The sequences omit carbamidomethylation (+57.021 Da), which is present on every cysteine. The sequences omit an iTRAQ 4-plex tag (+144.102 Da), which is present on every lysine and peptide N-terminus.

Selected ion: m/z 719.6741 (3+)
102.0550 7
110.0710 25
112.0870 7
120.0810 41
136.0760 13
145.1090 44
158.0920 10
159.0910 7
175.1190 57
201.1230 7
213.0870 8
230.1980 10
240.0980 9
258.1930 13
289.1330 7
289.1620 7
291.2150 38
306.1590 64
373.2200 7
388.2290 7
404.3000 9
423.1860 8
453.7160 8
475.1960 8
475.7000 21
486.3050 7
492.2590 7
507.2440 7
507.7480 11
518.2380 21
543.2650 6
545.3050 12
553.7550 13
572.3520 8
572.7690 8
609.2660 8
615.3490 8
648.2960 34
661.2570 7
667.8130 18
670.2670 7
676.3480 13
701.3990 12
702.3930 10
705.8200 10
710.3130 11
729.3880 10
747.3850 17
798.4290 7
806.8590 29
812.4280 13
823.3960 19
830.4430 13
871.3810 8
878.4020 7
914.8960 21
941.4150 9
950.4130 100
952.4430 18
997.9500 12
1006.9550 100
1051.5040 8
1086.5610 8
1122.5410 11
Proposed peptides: {"IASEMAHEAVELTSSEMR + a sodium ion in place of a proton (+21.982 Da) (site open)": "good"}
Neutral mass: 2156.000 Da
Explained peaks: [(950.4130, "y17++"), (306.1590, "y2"), (175.1190, "y1"), (145.1090, "cleaved tag"), (806.8590, "y14++"), (110.0710, "imm. H"), (518.2380, "b8++"), (914.8960, "y16++"), (823.3960, "y7"), (952.4430, "y8"), (667.8130, "b11++"), (747.3850, "b6"), (676.3480, "b5"), (553.7550, "b9++"), (258.1930, "b1"), (545.3050, "b4"), (1122.5410, "y10"), (710.3130, "y6"), (158.0920, "y1-NH3"), (230.1980, "a1"), (705.8200, "y12++"), (941.4150, "y17-H2O++"), (871.3810, "y15++"), (609.2660, "y5"), (1051.5040, "y9"), (289.1330, "y2-NH3"), (112.0870, "imm. R-NH3"), (102.0550, "imm. E")]

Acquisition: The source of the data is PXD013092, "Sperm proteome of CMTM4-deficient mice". Sample organism: Mus musculus. The sample: material: sperm; itraq mix: Cmtm4 knockout and wild type. enzyme=trypsin. The instrument was Q Exactive.